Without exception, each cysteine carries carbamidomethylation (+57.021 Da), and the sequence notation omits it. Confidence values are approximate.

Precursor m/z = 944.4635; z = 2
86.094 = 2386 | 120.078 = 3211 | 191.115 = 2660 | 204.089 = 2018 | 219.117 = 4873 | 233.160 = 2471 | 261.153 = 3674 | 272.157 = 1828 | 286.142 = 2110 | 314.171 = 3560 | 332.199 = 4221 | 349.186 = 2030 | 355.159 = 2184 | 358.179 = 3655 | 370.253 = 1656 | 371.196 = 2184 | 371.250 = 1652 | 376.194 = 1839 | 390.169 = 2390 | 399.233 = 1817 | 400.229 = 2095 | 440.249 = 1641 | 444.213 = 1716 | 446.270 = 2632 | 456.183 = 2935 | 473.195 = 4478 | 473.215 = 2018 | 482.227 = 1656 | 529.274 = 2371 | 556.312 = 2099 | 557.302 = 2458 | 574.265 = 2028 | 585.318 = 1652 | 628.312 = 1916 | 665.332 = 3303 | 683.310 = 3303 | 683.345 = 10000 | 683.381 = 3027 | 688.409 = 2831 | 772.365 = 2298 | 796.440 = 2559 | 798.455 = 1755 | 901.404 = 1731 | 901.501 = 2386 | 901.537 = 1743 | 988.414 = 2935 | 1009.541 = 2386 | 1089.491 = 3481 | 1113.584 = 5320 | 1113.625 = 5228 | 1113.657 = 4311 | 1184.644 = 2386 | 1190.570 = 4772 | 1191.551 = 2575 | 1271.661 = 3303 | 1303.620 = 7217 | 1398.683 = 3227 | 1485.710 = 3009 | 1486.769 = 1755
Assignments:
| m/z | ion |
|---|---|
| 400.229 | y3 +PQR |
| 529.274 | y4 +E |
| 772.365 | y7 +GAD |
| 901.404 | y8 +E |
| 988.414 | y9 +S |
| 1089.491 | y10 +T |
| 1303.620 | y12 +LT |
| 286.142 | b3 +DGL |
| 585.318 | b6 +VSL |
| 1398.683 | y13-H2O |
| 1485.710 | y14-H2O |
| 86.094 | immonium L/I |
Putative peptide: DGLVSLLTTSEGADEPQR
Certainty: fairly confident
Mods: none; Formula: C78H130N22O32; Error: -5.1 ppm; Matched intensity: 20%; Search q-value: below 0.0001; Source protein: Galactokinase (GALK1, P51570); Location: 70-87; Neutral mass: 1886.912 Da; Order not shown by the fragments: D1-L3, V4-L6, L7-T8, G12-D14, P16-R18

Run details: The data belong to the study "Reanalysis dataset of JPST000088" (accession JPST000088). Taxon: Homo sapiens. Peptides were produced with trypsin as the protease. The spectra were recorded on TripleTOF 5600.